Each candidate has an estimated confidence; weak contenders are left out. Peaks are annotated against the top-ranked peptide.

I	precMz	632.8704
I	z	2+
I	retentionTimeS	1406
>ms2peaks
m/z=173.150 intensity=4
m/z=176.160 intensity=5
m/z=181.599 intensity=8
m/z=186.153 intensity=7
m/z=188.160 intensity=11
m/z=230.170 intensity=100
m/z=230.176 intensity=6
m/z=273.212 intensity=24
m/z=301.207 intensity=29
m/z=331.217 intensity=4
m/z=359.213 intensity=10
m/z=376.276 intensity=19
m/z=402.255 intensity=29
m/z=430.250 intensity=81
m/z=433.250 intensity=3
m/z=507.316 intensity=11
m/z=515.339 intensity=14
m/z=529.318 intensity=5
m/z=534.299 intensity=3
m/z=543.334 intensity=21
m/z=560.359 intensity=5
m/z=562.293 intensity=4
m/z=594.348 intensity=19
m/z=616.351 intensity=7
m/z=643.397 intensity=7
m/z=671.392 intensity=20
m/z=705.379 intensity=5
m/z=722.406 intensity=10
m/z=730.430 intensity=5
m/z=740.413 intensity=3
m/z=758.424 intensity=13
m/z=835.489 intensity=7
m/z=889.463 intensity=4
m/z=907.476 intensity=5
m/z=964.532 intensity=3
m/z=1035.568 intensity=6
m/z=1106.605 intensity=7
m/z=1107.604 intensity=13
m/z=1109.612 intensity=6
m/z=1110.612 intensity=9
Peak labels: y1 376.276 | y2 507.316 | y3 594.348 | y4 722.406 | y5 835.489 | y6 964.532 | b1 301.207 | b2 430.250 | b3 543.334 | b4 671.392 | b5 758.424 | b6 889.463 | y4-NH3 705.379 | b5-H2O 740.413 | a1 273.212 | a2 402.255 | a3 515.339 | a4 643.397 | a5 730.430 | intact tag 230.170
Candidate sequences:
* (tmt)-AEIQSMK(tmt) [99%]
Modifications: a TMT 6/10/11-plex tag on the N-terminus and a TMT 6/10/11-plex tag on K7 | Calculated mass: 1263.7263 Da | Precursor error: -0.0 ppm | Intensity explained: 77% | Bond coverage: 6 of 6 | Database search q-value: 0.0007 | Precursor neutral mass: 1263.726 Da

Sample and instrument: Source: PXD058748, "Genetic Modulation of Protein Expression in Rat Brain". Sample from Rattus norvegicus. The sample: material: whole brain. Digest: trypsin. Fragment spectra were generated by HCD and measured on Orbitrap Fusion.